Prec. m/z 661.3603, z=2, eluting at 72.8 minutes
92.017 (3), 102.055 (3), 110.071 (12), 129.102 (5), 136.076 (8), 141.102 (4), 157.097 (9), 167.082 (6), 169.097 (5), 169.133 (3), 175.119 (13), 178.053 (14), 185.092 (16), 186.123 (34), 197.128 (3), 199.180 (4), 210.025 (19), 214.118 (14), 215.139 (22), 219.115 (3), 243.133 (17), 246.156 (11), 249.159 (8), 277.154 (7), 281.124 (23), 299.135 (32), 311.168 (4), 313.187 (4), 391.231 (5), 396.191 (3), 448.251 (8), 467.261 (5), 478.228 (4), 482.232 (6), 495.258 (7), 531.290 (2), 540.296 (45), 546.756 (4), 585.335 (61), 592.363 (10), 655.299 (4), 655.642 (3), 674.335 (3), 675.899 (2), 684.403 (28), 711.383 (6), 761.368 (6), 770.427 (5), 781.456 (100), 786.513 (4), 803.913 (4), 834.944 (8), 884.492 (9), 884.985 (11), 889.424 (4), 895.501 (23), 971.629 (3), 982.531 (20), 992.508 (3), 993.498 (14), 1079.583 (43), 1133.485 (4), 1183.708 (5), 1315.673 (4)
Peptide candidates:
#1 IEPSNPVPLEAR (confidence 99%)
Modifications: none; Chemical formula: C58H96N16O19; Calculated monoisotopic mass: 1320.7038 Da; Explained intensity: 64%; Backbone bonds with an ion: 8 of 11; Species: Pseudomonas aeruginosa
Assigned peaks:
m/z 175.119: y1 +R
m/z 246.156: y2 +A
m/z 585.335: y5 +PLE
m/z 684.403: y6 +V
m/z 781.456: y7 +P
m/z 391.231: y7++
m/z 895.501: y8 +N
m/z 448.251: y8++
m/z 982.531: y9 +S
m/z 1079.583: y10 +P
m/z 540.296: y10++
m/z 243.133: b2 +IE
m/z 531.290: y10-H2O++
m/z 215.139: a2
m/z 157.097: PS-CO internal
m/z 167.082: PS-H2O internal
m/z 169.133: PV-CO internal
m/z 185.092: PS internal
m/z 197.128: PV internal
m/z 281.124: PSN-H2O internal
m/z 299.135: PSN internal
m/z 495.258: PSNPV internal
m/z 102.055: imm. E

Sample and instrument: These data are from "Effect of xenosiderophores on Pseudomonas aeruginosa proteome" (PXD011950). Species sampled: Pseudomonas aeruginosa PAO1. Sample details: strain: PAO1; material: cell lysate; medium: iron-starvation medium. The protein sample was treated with trypsin for digestion. The mass spectrometer used for acquisition was Q Exactive.